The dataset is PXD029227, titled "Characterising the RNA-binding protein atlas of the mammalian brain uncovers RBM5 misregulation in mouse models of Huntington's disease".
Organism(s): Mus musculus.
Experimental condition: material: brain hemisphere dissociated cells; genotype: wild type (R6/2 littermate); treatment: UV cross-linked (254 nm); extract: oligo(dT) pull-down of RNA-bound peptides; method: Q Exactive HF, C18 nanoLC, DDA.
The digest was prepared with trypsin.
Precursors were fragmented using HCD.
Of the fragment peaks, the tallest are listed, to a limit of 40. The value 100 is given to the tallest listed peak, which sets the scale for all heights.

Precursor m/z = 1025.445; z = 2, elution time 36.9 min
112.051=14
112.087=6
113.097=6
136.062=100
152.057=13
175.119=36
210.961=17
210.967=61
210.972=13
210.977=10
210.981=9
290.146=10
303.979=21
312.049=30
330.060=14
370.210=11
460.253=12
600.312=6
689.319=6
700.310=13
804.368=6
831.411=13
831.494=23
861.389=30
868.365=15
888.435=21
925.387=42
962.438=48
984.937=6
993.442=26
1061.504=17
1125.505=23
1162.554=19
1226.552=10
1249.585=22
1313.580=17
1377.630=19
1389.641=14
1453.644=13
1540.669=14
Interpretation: LGGSMSGM[+15.9949]STVTGGM[+31.9898]GMGLDR
Confidence: 15%
Lower-ranked matches: LGGSMSGM[+15.9949]STVTGGMGM[+31.9898]GLDR (confidence 15%); LGGSM[+15.9949]SGMSTVTGGM[+31.9898]GMGLDR (confidence 10%)
Ion assignments, taking the likeliest candidate:
175.12 → y1
290.15 → y2
460.25 → y4
868.37 → y8
1226.55 → y12
1313.58 → y13
925.39 → b10
1125.51 → b12
1453.64 → y15-CH4SO
1540.67 → y16-CH4SO
993.44 → precursor-CH4SO^2
112.09 → immonium R-NH3